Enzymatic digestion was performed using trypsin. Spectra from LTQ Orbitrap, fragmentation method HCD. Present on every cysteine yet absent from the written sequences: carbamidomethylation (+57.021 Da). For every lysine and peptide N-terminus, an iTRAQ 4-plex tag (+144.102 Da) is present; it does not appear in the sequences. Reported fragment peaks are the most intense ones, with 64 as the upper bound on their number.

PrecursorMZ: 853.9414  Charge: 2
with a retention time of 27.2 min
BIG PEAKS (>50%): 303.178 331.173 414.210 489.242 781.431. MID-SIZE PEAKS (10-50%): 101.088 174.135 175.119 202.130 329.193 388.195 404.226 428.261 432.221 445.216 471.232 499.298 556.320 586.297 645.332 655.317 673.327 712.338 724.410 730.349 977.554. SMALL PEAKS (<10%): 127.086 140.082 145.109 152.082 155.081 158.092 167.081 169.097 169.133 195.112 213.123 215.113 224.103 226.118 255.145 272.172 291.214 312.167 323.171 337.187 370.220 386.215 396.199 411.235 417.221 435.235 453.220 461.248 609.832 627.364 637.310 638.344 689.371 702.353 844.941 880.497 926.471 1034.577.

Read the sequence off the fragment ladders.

Precursor: m/z 853.9414; charge: 2+; neutral mass: 1705.868 Da.

The y ladder begins at 19.018 (water plus a proton) and is read from the C-terminus:
y1 175.119: +156.101 = R
y2 272.172: +97.053 = P
y3 329.193: +57.021 = G
y4 428.261: +99.068 = V
y5 499.298: +71.037 = A
y6 556.320: +57.022 = G
y8 724.410: +168.090 = a gap that could be A + P
y9 781.431: +57.021 = G
y10 880.497: +99.066 = V
y11 977.554: +97.057 = P
y12 1034.577: +57.023 = G
MH+ exceeds the last y ion by 672.30, corresponding to unidentified residues

b-ion ladder, read starting at the N-terminus, from a single proton (1.007):
b1 202.130: +201.123 = G with the terminal +144.10
b2 331.173: +129.043 = E
b3 432.221: +101.048 = T
b4 489.242: +57.021 = G
b5 586.297: +97.055 = P
b6 673.327: +87.030 = S
b7 730.349: +57.022 = G
b9 926.471: +196.122 = a gap that could be P + V

What the steps support is GETGPSGPVG<168.090>GAVGPR; they leave the rest open.

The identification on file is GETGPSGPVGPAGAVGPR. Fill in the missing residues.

The gap of 168.090 is PA, calculated 168.090.
The peptide's calculated mass is 1705.887 Da.

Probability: 90%
Matched peaks: 175.12 = y1+ | 272.17 = y2+ | 329.19 = y3+ | 428.26 = y4+ | 499.30 = y5+ | 556.32 = y6+ | 724.41 = y8+ | 781.43 = y9+ | 880.50 = y10+ | 977.55 = y11+ | 1034.58 = y12+ | 609.83 = y14++ | 638.34 = y15++ | 202.13 = b1+ | 331.17 = b2+ | 432.22 = b3+ | 489.24 = b4+ | 586.30 = b5+ | 673.33 = b6+ | 730.35 = b7+ | 926.47 = b9+ | 158.09 = y1-NH3+ | 255.15 = y2-NH3+ | 312.17 = y3-NH3+ | 411.24 = y4-NH3+ | 414.21 = b3-H2O+ | 471.23 = b4-H2O+ | 655.32 = b6-H2O+ | 712.34 = b7-H2O+ | 174.14 = a1+ | 303.18 = a2+ | 404.23 = a3+ | 461.25 = a4+ | 645.33 = a6+ | 702.35 = a7+ | 844.94 = prec-H2O++ | 127.09 = int GP-CO | 155.08 = int GP | 169.10 = int PA | 226.12 = int GPA | 145.11 = cleaved tag